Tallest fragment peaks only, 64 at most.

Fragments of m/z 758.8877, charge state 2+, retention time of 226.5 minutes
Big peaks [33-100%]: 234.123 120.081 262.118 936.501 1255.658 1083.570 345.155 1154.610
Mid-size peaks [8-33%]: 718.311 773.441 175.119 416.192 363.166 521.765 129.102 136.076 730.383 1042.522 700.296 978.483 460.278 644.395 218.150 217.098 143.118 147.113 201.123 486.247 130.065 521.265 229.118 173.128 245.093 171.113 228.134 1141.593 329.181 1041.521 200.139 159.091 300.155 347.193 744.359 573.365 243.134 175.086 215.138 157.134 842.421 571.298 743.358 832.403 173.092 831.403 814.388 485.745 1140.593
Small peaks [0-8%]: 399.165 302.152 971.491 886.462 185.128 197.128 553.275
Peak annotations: 120.081 -> imm(F), 129.102 -> y1-H2O, 136.076 -> imm(Y), 147.113 -> y1, 157.134 -> internal-AL-CO, 173.092 -> internal-TA, 185.128 -> internal-AL, 200.139 -> y2-H2O, 201.123 -> y2-NH3, 215.138 -> internal-LE-CO, 218.150 -> y2, 234.123 -> a2, 243.134 -> internal-LE, 245.093 -> b2-NH3, 262.118 -> b2, 329.181 -> y3-H2O, 345.155 -> b3-H2O, 347.193 -> y3, 363.166 -> b3, 416.192 -> b4-H2O, 460.278 -> y4, 573.365 -> y5, 644.395 -> y6, 773.441 -> y7, 936.501 -> y8, 1083.570 -> y9, 1154.610 -> y10, 1255.658 -> y11
Assignment: NFTAFYEALLEAK (0.99)
Mods: none; Elemental formula: C72H105N15O21; Calculated mass: 1515.7609 Da; Mass error: -0.1 ppm; Explained intensity: 62%; Bonds covered: 11 of 12; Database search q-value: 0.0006; Order not shown by the fragments: N1-F2

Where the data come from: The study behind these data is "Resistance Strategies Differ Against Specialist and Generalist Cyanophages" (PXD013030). Sample conditions: organism: Synechococcus; treatment: uninfected. Protein digestion was performed with trypsin. The peptide ions were fragmented by HCD; the mass spectrometer was Q Exactive.